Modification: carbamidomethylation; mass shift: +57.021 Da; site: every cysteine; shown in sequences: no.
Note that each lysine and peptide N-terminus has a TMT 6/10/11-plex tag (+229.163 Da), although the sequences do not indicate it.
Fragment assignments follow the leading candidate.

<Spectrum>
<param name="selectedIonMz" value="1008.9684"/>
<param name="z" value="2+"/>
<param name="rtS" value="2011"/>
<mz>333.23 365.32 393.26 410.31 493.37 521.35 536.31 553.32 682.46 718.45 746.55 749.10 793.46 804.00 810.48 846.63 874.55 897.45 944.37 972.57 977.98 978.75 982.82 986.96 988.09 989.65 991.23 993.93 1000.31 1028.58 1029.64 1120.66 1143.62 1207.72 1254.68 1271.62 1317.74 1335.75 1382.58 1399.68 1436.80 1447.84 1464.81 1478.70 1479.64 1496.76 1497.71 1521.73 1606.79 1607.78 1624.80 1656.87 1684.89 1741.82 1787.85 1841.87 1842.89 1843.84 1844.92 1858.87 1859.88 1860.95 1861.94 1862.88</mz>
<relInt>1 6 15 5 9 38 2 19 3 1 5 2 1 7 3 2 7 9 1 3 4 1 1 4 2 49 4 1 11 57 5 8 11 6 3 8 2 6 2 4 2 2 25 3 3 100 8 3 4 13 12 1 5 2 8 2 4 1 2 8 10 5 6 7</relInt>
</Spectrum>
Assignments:
* 333.23 = y3+ +GTR
* 553.32 = y5+ +GY
* 682.46 = y6+ +E
* 810.48 = y7+ +Q
* 897.45 = y8+ +S
* 1028.58 = y9+ +M
* 1143.62 = y10+ +D
* 1271.62 = y11+ +Q
* 1399.68 = y12+ +Q
* 1496.76 = y13+ +P
* 1624.80 = y14+ +Q
* 393.26 = b1+ +Y
* 521.35 = b2+ +Q
* 746.55 = b4+ +PQ
* 874.55 = b5+ +Q
* 989.65 = b6+ +D
* 1120.66 = b7+ +M
* 1207.72 = b8+ +S
* 1335.75 = b9+ +Q
* 1464.81 = b10+ +E
* 1521.73 = b11+ +G
* 1684.89 = b12+ +Y
* 1741.82 = b13+ +G
* 1842.89 = b14+ +T
* 536.31 = y5-NH3+
* 793.46 = y7-NH3+
* 1254.68 = y11-NH3+
* 1478.70 = y13-H2O+
* 1606.79 = y14-H2O+
* 1607.78 = y14-NH3+
* 804.00 = y14-H2O++
* 972.57 = b6-NH3+
* 1317.74 = b9-H2O+
* 365.32 = a1+
* 493.37 = a2+
* 1000.31 = parent-H2O++
* 1029.64 = y9+ isotope
* 1497.71 = y13+ isotope
* 1843.84 = b14+ isotope
Best match: YQPQQDMSQEGYGTR
Probability correct: 99%
Modifications: only the fixed ones; Cleavages seen: 14 of 14; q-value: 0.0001; Precursor neutral mass: 2015.922 Da; Order taken from the database: none

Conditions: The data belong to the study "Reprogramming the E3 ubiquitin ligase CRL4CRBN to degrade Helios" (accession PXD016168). Biological source: Homo sapiens. Recorded for this sample: run type: fraction series; strain: Jurkat; material: cells; health: T-cell acute lymphoblastic leukemia cell line; time: 4 hours; tmt channels: vehicle (DMSO) x3, ALV1 1 µM, ALV2 1 µM; fraction: 12. Protease: trypsin. Mass spectrometer Orbitrap Fusion Lumos, fragmentation CID. Fragment m/z values are accurate only to about 0.5.